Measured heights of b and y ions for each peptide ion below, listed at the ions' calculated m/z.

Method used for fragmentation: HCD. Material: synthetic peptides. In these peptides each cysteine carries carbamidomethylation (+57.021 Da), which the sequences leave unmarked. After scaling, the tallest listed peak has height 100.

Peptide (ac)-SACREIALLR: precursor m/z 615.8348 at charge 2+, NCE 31
175.119 = 100% (y1),
288.203 = 20% (y2),
361.118 = 4% (b3),
380.176 = 5% (b6++),
401.287 = 11% (y3),
415.695 = 11% (b7++),
435.780 = 9% (y7++),
472.324 = 28% (y4),
515.795 = 7% (y8++),
517.219 = 12% (b4),
551.313 = 6% (y9++),
585.408 = 28% (y5),
646.261 = 20% (b5),
714.451 = 40% (y6),
759.345 = 17% (b6),
830.383 = 48% (b7),
943.467 = 57% (b8),
1056.551 = 55% (b9)

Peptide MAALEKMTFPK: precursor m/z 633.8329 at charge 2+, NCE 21
147.113 = 9% (y1),
203.085 = 32% (b2),
244.166 = 100% (y2),
274.122 = 50% (b3),
387.206 = 18% (b4),
391.234 = 21% (y3),
492.282 = 10% (y4),
497.276 = 22% (y8++),
516.249 = 18% (b5),
532.794 = 97% (y9++),
568.313 = 47% (y10++),
623.322 = 22% (y5),
751.417 = 38% (y6),
775.384 = 14% (b7),
880.460 = 59% (y7),
993.544 = 26% (y8),
1064.581 = 34% (y9),
1135.618 = 14% (y10)

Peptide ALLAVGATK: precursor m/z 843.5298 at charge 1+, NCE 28
147.113 = 4% (y1),
185.128 = 10% (b2),
248.160 = 12% (y2),
298.213 = 41% (b3),
319.198 = 18% (y3),
369.250 = 69% (b4),
376.219 = 100% (y4),
468.318 = 21% (b5),
475.287 = 64% (y5),
525.340 = 24% (b6),
546.325 = 50% (y6),
596.377 = 29% (b7),
659.409 = 27% (y7),
697.424 = 16% (b8),
772.493 = 2% (y8)

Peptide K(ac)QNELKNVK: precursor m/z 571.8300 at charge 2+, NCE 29
147.113 = 39% (y1),
246.181 = 15% (y2),
299.171 = 55% (b2),
360.224 = 27% (y3),
392.222 = 5% (b6++),
413.214 = 11% (b3),
422.748 = 1% (y7++),
449.243 = 10% (b7++),
486.777 = 8% (y8++),
488.319 = 20% (y4),
498.777 = 9% (b8++),
542.257 = 22% (b4),
601.403 = 23% (y5),
655.341 = 15% (b5),
730.446 = 15% (y6),
783.436 = 10% (b6),
844.489 = 100% (y7),
897.479 = 19% (b7),
972.547 = 19% (y8),
996.547 = 28% (b8)

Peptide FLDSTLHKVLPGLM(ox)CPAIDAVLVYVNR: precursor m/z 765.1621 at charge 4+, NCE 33
175.119 = 26% (y1),
261.160 = 18% (b2),
289.162 = 9% (y2),
376.187 = 3% (b3),
388.230 = 29% (y3),
463.219 = 3% (b4),
521.290 = 3% (b9++),
551.294 = 95% (y4),
564.266 = 4% (b5),
576.965 = 5% (b15+++),
577.832 = 5% (b10++),
650.362 = 100% (y5),
711.411 = 8% (b13++),
763.446 = 71% (y6),
784.929 = 18% (b14++),
814.409 = 9% (b7),
818.913 = 3% (y14++),
836.452 = 3% (b23+++),
862.515 = 17% (y7),
864.944 = 28% (b15++),
875.455 = 7% (y15++),
913.471 = 7% (b16++),
942.504 = 8% (b8),
948.989 = 23% (b17++),
1005.531 = 9% (b18++),
1041.573 = 10% (b9),
1048.579 = 18% (y9),
1063.045 = 14% (b19++),
1098.563 = 16% (b20++),
1154.657 = 22% (b10),
1161.663 = 6% (y10)

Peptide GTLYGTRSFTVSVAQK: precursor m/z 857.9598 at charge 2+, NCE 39
147.113 = 100% (y1),
159.076 = 18% (b2),
272.160 = 15% (b3),
275.171 = 32% (y2),
346.208 = 74% (y3),
435.224 = 8% (b4),
445.277 = 12% (y4),
532.309 = 17% (y5),
749.394 = 26% (b7),
836.426 = 34% (b8),
879.493 = 9% (y8),
983.495 = 26% (b9),
1084.542 = 52% (b10),
1183.611 = 20% (b11),
1270.643 = 60% (b12),
1280.696 = 15% (y12),
1369.711 = 34% (b13),
1440.748 = 17% (b14)

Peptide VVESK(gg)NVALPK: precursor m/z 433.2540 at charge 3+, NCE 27
147.113 = 8% (y1),
199.144 = 31% (b2),
244.166 = 100% (y2),
328.187 = 3% (b3),
329.182 = 1% (b5++),
357.250 = 17% (y3),
428.287 = 37% (y4),
442.272 = 3% (y7++),
485.788 = 13% (y8++),
527.355 = 10% (y5),
550.309 = 10% (y9++),
599.843 = 12% (y10++),
641.398 = 20% (y6),
657.357 = 2% (b5),
771.400 = 5% (b6),
883.536 = 2% (y7),
941.505 = 1% (b8),
970.568 = 7% (y8)

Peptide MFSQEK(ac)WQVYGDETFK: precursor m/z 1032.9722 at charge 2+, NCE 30
147.113 = 10% (y1),
279.116 = 33% (b2),
294.181 = 21% (y2),
366.148 = 10% (b3),
395.229 = 24% (y3),
494.207 = 8% (b4),
524.271 = 21% (y4),
623.249 = 15% (b5),
639.298 = 12% (y5),
696.320 = 68% (y6),
793.355 = 14% (b6),
850.402 = 2% (y13++),
859.383 = 100% (y7),
958.452 = 55% (y8),
979.434 = 11% (b7),
1086.510 = 47% (y9),
1107.493 = 6% (b8),
1206.561 = 5% (b9),
1272.589 = 72% (y10),
1442.695 = 24% (y11),
1571.738 = 14% (y12),
1786.828 = 2% (y14)

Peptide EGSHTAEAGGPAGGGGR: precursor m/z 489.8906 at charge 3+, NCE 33
175.119 = 4% (y1),
187.071 = 1% (b2),
286.151 = 48% (y7++),
289.162 = 4% (y3),
314.662 = 5% (y8++),
346.183 = 16% (y4),
392.167 = 2% (b8++),
403.205 = 100% (y5),
411.162 = 4% (b4),
420.678 = 3% (b9++),
449.188 = 3% (b10++),
474.242 = 71% (y6),
512.210 = 5% (b5),
571.295 = 27% (y7),
583.247 = 7% (b6),
628.316 = 5% (y8),
685.338 = 9% (y9),
712.290 = 9% (b7),
756.375 = 2% (y10),
783.327 = 5% (b8),
840.348 = 5% (b9),
897.370 = 37% (b10)

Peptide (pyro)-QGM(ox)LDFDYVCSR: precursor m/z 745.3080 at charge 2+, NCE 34
175.119 = 9% (y1),
262.151 = 9% (y2),
316.096 = 100% (b3),
422.182 = 25% (y3),
429.180 = 7% (b4),
521.250 = 16% (y4),
544.207 = 20% (b5),
684.313 = 28% (y5),
691.276 = 1% (b6),
799.340 = 23% (y6),
806.303 = 1% (b7),
946.409 = 29% (y7),
1061.436 = 22% (y8),
1174.520 = 5% (y9)

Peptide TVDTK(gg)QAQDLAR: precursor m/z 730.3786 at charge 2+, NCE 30
175.119 = 17% (y1),
201.123 = 26% (b2),
246.156 = 18% (y2),
316.150 = 14% (b3),
359.240 = 20% (y3),
417.198 = 7% (b4),
474.267 = 19% (y4),
522.283 = 19% (y8++),
572.807 = 18% (y9++),
602.326 = 29% (y5),
630.321 = 47% (y10++),
659.336 = 9% (b5),
673.363 = 100% (y6),
787.394 = 8% (b6),
801.421 = 87% (y7),
1043.559 = 24% (y8),
1144.607 = 19% (y9),
1259.634 = 54% (y10)

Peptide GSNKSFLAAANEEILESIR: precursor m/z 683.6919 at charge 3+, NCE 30
145.061 = 2% (b2),
175.119 = 15% (y1),
288.203 = 7% (y2),
309.184 = 4% (y5++),
375.235 = 32% (y3),
387.199 = 9% (b4),
403.214 = 10% (b8++),
438.732 = 8% (b9++),
474.231 = 3% (b5),
504.278 = 53% (y4),
531.272 = 2% (b11++),
551.791 = 2% (y9++),
595.794 = 9% (b12++),
617.362 = 100% (y5),
621.299 = 7% (b6),
660.315 = 2% (b13++),
730.446 = 61% (y6),
734.383 = 19% (b7),
788.422 = 2% (y14++),
805.420 = 27% (b8),
859.488 = 54% (y7),
876.457 = 22% (b9),
947.495 = 13% (b10),
988.531 = 21% (y8),
1061.537 = 3% (b11),
1102.574 = 24% (y9),
1173.611 = 9% (y10),
1190.580 = 2% (b12),
1244.648 = 3% (y11),
1319.623 = 5% (b13)

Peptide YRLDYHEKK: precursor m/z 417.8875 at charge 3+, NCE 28
147.113 = 12% (y1),
271.158 = 17% (y4++),
274.645 = 3% (b4++),
275.208 = 10% (y2),
320.172 = 5% (b2),
352.690 = 64% (y5++),
404.250 = 13% (y3),
424.706 = 18% (b6++),
433.256 = 2% (b3),
466.745 = 2% (y7++),
489.227 = 18% (b7++),
541.309 = 12% (y4),
548.283 = 100% (b4),
553.275 = 14% (b8++),
711.346 = 18% (b5),
848.405 = 5% (b6),
977.448 = 4% (b7)

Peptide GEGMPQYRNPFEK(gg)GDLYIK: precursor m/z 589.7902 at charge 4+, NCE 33
147.113 = 45% (y1),
187.071 = 68% (b2),
244.093 = 60% (b3),
260.197 = 28% (y2),
375.133 = 3% (b4),
423.260 = 17% (y3),
475.769 = 6% (y7++),
536.344 = 28% (y4),
645.300 = 4% (b16+++),
651.371 = 8% (y5),
661.343 = 100% (y15+++),
662.351 = 35% (y10++),
708.393 = 47% (y6),
797.423 = 12% (y12++),
878.954 = 47% (y13++),
942.984 = 30% (y14++),
950.531 = 23% (y7),
991.510 = 78% (y15++),
1079.573 = 19% (y8)